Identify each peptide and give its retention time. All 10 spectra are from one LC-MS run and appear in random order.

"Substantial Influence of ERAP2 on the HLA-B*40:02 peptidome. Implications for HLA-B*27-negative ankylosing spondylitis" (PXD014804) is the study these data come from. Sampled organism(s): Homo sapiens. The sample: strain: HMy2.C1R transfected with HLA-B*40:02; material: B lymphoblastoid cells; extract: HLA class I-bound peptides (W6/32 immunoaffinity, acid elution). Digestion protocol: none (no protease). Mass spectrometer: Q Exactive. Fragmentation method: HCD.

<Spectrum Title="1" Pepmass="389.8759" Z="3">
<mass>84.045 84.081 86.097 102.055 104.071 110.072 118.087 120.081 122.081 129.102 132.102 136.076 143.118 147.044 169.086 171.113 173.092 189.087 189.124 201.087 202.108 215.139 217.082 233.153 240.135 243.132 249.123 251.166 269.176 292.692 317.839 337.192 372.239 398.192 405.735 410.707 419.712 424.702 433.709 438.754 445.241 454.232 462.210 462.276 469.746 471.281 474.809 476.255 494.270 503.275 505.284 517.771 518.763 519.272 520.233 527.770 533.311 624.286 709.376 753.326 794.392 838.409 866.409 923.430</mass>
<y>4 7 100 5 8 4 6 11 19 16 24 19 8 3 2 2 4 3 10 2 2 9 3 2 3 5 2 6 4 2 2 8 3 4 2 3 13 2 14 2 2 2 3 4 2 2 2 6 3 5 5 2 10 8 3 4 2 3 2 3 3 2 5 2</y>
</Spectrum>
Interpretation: IEDSHRGAIGL - high, 99%
Explained peaks:
- Imm-L/I, 86.097
- y1, 132.102
- b8++, 433.709
- y2, 189.124
- b10++, 518.763
- a2, 215.139
- b8, 866.409
- Imm-E, 102.055
- b2, 243.132
- y10++, 527.770
- b7++, 398.192
- Imm-E-H2O, 84.045
- Imm-H, 110.072
- b8-H2O++, 424.702
- y2-H2O, 171.113
- y8++, 405.735
Eluted at 42.6 min

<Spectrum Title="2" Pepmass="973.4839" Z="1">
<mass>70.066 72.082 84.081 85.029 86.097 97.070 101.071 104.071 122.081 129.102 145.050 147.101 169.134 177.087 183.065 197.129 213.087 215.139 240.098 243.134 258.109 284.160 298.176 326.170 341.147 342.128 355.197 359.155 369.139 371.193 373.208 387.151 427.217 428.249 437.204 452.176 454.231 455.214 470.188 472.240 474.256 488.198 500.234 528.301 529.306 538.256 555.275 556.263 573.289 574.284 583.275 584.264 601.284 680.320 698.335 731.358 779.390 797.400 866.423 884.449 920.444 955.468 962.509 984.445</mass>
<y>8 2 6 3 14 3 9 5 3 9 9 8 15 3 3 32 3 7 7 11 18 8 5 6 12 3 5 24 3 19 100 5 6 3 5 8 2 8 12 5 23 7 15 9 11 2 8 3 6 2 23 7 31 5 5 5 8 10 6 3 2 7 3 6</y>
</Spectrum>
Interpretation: IEQETPVSA - high, 99%
Explained peaks:
- y4, 373.208
- internal-PV, 197.129
- b5, 601.284
- internal-QET, 359.155
- y5, 474.256
- b5-H2O, 583.275
- b3, 371.193
- internal-EQ, 258.109
- b4, 500.234
- internal-PV-CO, 169.134
- Imm-L/I, 86.097
- internal-QET-H2O, 341.147
- b2, 243.134
- b7, 797.400
- Imm-Q, 101.071
- internal-PVS, 284.160
- Imm-P, 70.066
- b7-H2O, 779.390
- internal-EQ-H2O, 240.098
- a2, 215.139
- internal-EQET, 488.198
- p-H2O, 955.468
- internal-ETPV, 427.217
- a5, 573.289
- b8-H2O, 866.423
- internal-EQE, 387.151
- y7, 731.358
- y4-H2O, 355.197
- b6-H2O, 680.320
- a4, 472.240
- b6, 698.335
- internal-TPV, 298.176
- y2, 177.087
- internal-EQE-H2O, 369.139
- Imm-V, 72.082
Eluted at 39.2 min

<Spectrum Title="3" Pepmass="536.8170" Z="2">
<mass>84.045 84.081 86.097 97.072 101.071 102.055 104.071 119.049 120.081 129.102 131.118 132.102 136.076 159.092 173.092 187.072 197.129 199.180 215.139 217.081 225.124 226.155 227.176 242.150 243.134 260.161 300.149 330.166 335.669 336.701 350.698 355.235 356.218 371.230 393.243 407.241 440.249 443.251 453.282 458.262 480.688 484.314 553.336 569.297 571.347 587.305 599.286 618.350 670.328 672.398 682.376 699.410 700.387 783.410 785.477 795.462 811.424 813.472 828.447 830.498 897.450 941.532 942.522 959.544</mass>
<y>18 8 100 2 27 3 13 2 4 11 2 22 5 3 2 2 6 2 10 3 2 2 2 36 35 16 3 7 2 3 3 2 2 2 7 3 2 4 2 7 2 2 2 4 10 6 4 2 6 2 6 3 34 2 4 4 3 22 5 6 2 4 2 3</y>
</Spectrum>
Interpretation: LEKSELIQL - high, 99%
Explained peaks:
- Imm-L/I, 86.097
- y2-H2O, 242.150
- b2, 243.134
- b6, 700.387
- Imm-Q, 101.071
- b7, 813.472
- y1, 132.102
- Imm-E-H2O, 84.045
- y2, 260.161
- a2, 215.139
- Imm-K-NH3, 84.081
- b4, 458.262
- internal-SEL, 330.166
- b6-H2O, 682.376
- y7, 830.498
- b5, 587.305
- internal-SELI, 443.251
- b7-H2O, 795.462
- b8, 941.532
- a7, 785.477
- b5-H2O, 569.297
- b6++, 350.698
- Imm-E, 102.055
- internal-SE, 217.081
- y8, 959.544
- b7++, 407.241
- a6, 672.398
- y8-NH3, 942.522
- internal-LI-CO, 199.180
- b3, 371.230
- b4-H2O, 440.249
- internal-LI, 227.176
- y3-NH3, 356.218
- b2-H2O, 225.124
- y3-H2O, 355.235
Eluted at 72.6 min

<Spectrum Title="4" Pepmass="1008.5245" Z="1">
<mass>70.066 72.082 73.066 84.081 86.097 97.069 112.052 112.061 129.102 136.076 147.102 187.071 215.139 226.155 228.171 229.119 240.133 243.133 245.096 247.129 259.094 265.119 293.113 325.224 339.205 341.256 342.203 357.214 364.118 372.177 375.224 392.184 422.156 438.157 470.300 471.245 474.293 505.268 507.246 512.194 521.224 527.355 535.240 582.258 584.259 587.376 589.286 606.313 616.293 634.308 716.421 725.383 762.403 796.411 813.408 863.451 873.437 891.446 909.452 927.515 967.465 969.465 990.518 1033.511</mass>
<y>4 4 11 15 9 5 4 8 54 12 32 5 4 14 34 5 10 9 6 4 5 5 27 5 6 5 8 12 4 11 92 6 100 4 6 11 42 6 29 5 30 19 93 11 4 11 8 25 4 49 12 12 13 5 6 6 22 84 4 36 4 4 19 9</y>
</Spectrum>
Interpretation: YEEIVKEV - high, 99%
Explained peaks:
- b3, 422.156
- b4, 535.240
- y3, 375.224
- b7, 891.446
- b5, 634.308
- y4, 474.293
- internal-VK, 228.171
- a4, 507.246
- b2, 293.113
- a5, 606.313
- b7-H2O, 873.437
- p-H2O, 990.518
- Imm-K-NH3, 84.081
- b6, 762.403
- Imm-Y, 136.076
- y3-H2O, 357.214
- y6, 716.421
- y5, 587.376
- internal-EEI, 372.177
- internal-EEIV, 471.245
- internal-EI, 243.133
- Imm-L/I, 86.097
- internal-EIV, 342.203
- a7, 863.451
- internal-EIVK, 470.300
- internal-IVK, 341.256
- internal-EE, 259.094
- a2, 265.119
- y2-H2O, 229.119
- b5-H2O, 616.293
- y2, 247.129
- Imm-V, 72.082
- internal-EI-CO, 215.139
Eluted at 53.5 min

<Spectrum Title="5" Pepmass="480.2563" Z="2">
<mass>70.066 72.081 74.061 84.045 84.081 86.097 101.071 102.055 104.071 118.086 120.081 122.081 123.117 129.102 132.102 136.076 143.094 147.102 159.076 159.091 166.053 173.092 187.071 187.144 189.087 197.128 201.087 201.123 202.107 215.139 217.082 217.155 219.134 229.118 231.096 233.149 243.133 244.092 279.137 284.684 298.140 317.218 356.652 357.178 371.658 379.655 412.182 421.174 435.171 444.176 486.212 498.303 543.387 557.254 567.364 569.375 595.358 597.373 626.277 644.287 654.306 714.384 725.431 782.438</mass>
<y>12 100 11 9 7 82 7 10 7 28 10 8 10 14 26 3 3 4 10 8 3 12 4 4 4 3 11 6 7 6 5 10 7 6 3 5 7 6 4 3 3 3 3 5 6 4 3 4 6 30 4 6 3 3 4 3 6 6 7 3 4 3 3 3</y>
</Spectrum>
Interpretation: NELEASVVV - high, 99%
Explained peaks:
- Imm-V, 72.081
- Imm-L/I, 86.097
- y1, 118.086
- internal-EA-CO, 173.092
- internal-EA, 201.087
- internal-AS, 159.076
- Imm-E, 102.055
- y2, 217.155
- Imm-E-H2O, 84.045
- internal-EL, 243.133
- b6-H2O, 626.277
- internal-EL-CO, 215.139
- b2, 244.092
- b3, 357.178
- b4, 486.212
- b5, 557.254
- b6, 644.287
Eluted at 70.1 min

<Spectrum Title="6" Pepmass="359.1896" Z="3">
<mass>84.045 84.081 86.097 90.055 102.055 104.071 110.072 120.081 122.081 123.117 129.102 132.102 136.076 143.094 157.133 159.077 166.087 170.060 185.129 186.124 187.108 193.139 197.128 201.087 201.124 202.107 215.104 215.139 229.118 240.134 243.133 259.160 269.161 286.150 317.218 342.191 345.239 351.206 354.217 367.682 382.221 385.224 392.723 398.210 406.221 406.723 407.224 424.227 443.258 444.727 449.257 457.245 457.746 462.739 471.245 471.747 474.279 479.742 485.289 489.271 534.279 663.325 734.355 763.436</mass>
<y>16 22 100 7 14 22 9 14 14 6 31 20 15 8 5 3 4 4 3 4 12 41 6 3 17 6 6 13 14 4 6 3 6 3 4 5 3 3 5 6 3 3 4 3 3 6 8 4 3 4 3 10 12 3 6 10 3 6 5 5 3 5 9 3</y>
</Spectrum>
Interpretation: VELAEQHHL - high, 99%
Explained peaks:
- Imm-L/I, 86.097
- y1, 132.102
- a2, 201.124
- Imm-E-H2O, 84.045
- b2, 229.118
- Imm-E, 102.055
- y6, 734.355
- Imm-H, 110.072
- y6++, 367.682
- y8-H2O++, 479.742
- y2, 269.161
- y5, 663.325
- y7++, 424.227
- y3, 406.221
- y4, 534.279
Eluted at 38.5 min

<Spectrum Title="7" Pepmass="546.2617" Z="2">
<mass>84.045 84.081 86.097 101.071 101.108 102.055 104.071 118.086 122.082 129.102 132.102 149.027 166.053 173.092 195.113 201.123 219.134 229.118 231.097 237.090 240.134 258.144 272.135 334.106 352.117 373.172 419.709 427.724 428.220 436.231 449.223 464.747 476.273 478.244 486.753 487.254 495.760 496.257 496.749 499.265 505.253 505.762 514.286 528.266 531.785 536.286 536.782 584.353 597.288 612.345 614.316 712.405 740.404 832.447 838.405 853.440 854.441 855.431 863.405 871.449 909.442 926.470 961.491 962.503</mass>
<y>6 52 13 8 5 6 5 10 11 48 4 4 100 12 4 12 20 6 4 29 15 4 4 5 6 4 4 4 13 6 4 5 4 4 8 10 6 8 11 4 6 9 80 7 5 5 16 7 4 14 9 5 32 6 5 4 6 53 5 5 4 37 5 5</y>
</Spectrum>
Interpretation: VERNLQDAM[Oxidation] - high, 99%
Explained peaks:
- y1, 166.053
- b7, 855.431
- b8, 926.470
- b6, 740.404
- y2, 237.090
- b5, 612.345
- b7++, 428.220
- Imm-L/I, 86.097
- a2, 201.123
- y2-CH4SO, 173.092
- Imm-Q, 101.071
- a5, 584.353
- y3, 352.117
- Imm-E, 102.055
- Imm-E-H2O, 84.045
- b2, 229.118
- y7, 863.405
- a6, 712.405
- b7-NH3, 838.405
- y3-H2O, 334.106
- b4, 499.265
- b7-NH3++, 419.709
- b8-NH3, 909.442
Eluted at 26.0 min

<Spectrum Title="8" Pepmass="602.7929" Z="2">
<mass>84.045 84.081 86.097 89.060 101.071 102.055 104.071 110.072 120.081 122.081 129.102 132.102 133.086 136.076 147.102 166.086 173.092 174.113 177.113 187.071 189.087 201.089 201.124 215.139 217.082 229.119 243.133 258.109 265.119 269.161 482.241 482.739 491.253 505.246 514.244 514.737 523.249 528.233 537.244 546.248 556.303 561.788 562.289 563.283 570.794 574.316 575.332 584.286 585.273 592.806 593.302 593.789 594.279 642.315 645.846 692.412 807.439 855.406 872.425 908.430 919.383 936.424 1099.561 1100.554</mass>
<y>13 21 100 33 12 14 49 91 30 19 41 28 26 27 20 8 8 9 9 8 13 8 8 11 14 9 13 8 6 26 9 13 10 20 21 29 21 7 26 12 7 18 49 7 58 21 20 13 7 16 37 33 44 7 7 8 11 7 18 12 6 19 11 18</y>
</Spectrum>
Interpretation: QEIRDM[Oxidation]FHL - fairly high, 95%
Explained peaks:
- Imm-L/I, 86.097
- Imm-H, 110.072
- p-CH4SO++, 570.794
- p-NH3++, 594.279
- p-H2O++, 593.789
- Imm-F, 120.081
- y1, 132.102
- y2, 269.161
- b8++, 537.244
- b7, 936.424
- b7-CH4SO, 872.425
- Imm-E, 102.055
- Imm-E-H2O, 84.045
- a1, 101.071
- a7, 908.430
- b2, 258.109
- b5, 642.315
Eluted at 62.4 min

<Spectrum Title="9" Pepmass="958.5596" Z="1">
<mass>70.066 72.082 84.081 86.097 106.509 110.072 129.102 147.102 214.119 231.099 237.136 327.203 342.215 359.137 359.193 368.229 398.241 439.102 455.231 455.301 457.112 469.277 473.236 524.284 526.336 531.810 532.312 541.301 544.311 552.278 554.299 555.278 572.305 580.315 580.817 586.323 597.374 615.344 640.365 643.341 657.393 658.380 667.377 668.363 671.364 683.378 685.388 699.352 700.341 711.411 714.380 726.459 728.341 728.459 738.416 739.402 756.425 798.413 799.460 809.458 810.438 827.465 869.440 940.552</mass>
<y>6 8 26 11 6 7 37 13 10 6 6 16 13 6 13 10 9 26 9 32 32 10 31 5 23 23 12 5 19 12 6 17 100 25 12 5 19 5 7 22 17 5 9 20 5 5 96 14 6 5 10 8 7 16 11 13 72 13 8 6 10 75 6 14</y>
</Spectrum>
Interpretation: TEKNVIAAL - high, 99%
Explained peaks:
- b5, 572.305
- b6, 685.388
- b8, 827.465
- b7, 756.425
- internal-KNVI, 455.301
- b4, 473.236
- Imm-K-NH3, 84.081
- b6-NH3, 668.363
- a5, 544.311
- b5-NH3, 555.278
- a6, 657.393
- internal-NVI, 327.203
- p-H2O, 940.552
- internal-KNV, 342.215
- b3, 359.193
- b7-NH3, 739.402
- Imm-L/I, 86.097
- b7-H2O, 738.416
- b8-NH3, 810.438
- internal-NV, 214.119
- internal-NVIA, 398.241
- b6-H2O, 667.377
- Imm-V, 72.082
- b2, 231.099
- b8-H2O, 809.458
- b5-H2O, 554.299
Eluted at 61.2 min

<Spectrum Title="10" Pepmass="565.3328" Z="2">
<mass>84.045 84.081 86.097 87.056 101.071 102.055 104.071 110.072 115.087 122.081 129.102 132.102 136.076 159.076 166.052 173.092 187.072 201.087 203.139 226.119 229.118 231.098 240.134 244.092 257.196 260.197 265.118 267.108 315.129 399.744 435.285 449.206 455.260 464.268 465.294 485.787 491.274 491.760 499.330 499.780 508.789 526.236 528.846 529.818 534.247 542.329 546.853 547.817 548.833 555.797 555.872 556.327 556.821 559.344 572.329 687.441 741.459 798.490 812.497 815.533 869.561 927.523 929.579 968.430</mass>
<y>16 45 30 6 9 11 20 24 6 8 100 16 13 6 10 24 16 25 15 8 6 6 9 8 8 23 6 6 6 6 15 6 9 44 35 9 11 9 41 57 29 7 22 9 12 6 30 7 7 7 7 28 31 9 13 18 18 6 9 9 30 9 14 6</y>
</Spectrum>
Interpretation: AENKKKIDAL - high, 99%
Explained peaks:
- b9++, 499.780
- Imm-K-NH3, 84.081
- b8++, 464.268
- y8++, 465.294
- p-NH3++, 556.821
- Imm-L/I, 86.097
- p-H2O++, 556.327
- b2, 201.087
- a2, 173.092
- y6, 687.441
- y1, 132.102
- Imm-E-H2O, 84.045
- y2, 203.139
- y8, 929.579
- b9-NH3++, 491.274
- Imm-E, 102.055
- b8-H2O++, 455.260
- y7, 815.533
- y5, 559.344
- y9++, 529.818
- b7, 812.497
- b8, 927.523
- y5-NH3, 542.329
- b3, 315.129
- Imm-N, 87.056
Eluted at 22.9 min